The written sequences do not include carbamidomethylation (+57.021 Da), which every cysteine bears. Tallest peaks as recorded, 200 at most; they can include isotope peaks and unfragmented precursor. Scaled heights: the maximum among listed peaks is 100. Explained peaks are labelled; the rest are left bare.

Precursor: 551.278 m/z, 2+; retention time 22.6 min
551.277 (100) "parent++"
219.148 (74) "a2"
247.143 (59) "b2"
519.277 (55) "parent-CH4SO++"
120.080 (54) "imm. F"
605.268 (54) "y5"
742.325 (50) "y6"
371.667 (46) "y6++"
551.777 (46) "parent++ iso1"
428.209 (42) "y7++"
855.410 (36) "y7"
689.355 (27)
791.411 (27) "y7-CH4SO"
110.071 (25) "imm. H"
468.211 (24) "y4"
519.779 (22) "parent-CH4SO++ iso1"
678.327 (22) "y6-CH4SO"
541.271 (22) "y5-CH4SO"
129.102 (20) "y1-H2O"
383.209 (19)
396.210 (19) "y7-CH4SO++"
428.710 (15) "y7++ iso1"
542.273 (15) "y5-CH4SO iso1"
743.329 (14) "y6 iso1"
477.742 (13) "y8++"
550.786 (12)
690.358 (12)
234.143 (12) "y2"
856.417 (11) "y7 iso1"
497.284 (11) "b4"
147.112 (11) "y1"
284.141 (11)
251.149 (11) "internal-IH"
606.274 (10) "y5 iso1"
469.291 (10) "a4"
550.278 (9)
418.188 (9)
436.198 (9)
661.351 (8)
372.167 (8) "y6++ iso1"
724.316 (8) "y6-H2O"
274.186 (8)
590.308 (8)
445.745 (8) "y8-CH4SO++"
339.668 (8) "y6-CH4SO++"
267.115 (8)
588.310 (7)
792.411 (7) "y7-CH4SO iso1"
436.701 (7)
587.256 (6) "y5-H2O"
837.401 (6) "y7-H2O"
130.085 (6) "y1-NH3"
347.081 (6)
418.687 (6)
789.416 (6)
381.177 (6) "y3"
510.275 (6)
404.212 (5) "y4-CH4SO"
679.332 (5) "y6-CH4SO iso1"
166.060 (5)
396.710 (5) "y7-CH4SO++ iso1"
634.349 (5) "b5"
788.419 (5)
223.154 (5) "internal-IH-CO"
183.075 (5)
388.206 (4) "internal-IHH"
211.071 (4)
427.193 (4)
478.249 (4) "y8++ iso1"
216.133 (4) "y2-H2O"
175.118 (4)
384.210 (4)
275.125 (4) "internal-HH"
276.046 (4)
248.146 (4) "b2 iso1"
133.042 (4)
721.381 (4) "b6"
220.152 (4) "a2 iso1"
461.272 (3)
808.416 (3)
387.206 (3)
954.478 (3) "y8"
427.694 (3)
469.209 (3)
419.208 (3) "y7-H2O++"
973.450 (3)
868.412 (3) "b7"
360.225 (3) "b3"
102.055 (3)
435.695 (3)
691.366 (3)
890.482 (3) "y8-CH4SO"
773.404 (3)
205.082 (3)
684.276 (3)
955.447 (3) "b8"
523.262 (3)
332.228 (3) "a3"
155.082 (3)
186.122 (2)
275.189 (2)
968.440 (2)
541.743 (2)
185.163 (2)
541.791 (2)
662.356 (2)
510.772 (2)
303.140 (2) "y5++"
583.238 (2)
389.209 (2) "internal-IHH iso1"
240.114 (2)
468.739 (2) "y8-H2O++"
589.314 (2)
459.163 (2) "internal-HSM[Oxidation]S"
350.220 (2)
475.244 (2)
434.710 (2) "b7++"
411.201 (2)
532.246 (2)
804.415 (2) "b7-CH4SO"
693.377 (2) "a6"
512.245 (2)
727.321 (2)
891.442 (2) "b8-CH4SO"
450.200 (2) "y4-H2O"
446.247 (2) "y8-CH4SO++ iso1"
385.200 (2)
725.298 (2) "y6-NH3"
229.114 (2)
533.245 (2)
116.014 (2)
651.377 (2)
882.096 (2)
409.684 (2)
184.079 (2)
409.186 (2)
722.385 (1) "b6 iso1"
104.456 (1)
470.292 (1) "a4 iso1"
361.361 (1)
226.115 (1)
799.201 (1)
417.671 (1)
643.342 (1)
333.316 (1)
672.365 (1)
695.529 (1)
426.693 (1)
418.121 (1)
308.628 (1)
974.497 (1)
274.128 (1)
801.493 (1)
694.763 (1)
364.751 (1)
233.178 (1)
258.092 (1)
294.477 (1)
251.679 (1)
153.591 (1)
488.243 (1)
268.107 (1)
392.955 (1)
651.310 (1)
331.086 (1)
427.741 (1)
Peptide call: FVIHHSM[Oxidation]SK
Confidence in the match: 99%
Mods: oxidation on M7 | Theoretical neutral mass: 1100.5437 Da | Protein match: ATP-dependent DNA helicase Q1 (RECQL, P46063) | Protein positions: 385-393 | Organism: Homo sapiens

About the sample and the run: The analysed material came from Homo sapiens. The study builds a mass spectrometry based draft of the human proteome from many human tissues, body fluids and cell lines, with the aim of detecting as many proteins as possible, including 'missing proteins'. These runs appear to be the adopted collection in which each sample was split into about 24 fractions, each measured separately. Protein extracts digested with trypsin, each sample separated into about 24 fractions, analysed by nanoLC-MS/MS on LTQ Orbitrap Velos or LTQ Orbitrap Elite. The proteins had been digested by trypsin. Precursor fragmentation: HCD.